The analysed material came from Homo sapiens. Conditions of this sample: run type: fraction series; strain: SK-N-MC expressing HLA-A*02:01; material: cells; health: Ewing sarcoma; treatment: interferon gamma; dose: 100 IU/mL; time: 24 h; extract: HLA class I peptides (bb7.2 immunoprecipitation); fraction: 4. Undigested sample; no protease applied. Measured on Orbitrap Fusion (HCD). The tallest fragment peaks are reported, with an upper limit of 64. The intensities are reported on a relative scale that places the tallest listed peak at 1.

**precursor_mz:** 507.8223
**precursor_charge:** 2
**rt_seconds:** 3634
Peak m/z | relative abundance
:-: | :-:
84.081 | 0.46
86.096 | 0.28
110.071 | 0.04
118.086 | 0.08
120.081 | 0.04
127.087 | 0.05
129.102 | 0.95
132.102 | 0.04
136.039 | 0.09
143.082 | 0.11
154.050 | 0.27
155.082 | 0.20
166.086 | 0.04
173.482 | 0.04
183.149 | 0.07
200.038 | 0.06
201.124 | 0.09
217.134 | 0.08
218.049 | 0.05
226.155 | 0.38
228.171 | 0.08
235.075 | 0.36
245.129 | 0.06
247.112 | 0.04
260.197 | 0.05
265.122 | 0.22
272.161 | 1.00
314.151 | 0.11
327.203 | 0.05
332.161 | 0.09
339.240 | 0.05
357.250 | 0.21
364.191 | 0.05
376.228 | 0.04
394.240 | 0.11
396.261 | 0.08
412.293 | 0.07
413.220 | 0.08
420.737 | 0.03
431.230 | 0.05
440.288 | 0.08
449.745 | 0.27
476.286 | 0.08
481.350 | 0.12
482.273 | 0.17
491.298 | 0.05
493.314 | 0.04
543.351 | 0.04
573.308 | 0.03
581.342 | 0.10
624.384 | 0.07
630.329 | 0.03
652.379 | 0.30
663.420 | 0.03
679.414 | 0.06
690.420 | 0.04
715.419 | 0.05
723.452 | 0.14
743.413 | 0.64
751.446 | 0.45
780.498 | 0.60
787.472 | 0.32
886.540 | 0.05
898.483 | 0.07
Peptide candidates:
#1 KVPFSVPKI (strong, 90%)
Chemical formula: C50H83N11O11; Theoretical neutral mass: 1013.6274 Da; Matched intensity: 17%; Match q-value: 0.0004; Protein match: Interferon-induced 35 kDa protein (IFI35, P80217); Residues the ladder does not order: S5-V6
Ions assigned:
- y1, 132.102
- y2, 260.197
- y3, 357.250
- y5, 543.351
- y6, 690.420
- y7, 787.472
- y7(2+), 394.240
- y8, 886.540
- b2, 228.171
- y3-18, 339.240
- Imm-K-17, 84.081
- Imm-L/I, 86.096
- Imm-F, 120.081
Apparently also in the isolation window: SM(+15.99)PKIGIPGV, 2+, precursor 507.79. Ions: y1 118.086, b2 235.075, y3 272.161, b5 573.308, b6 630.329, b7 743.413, y8 780.498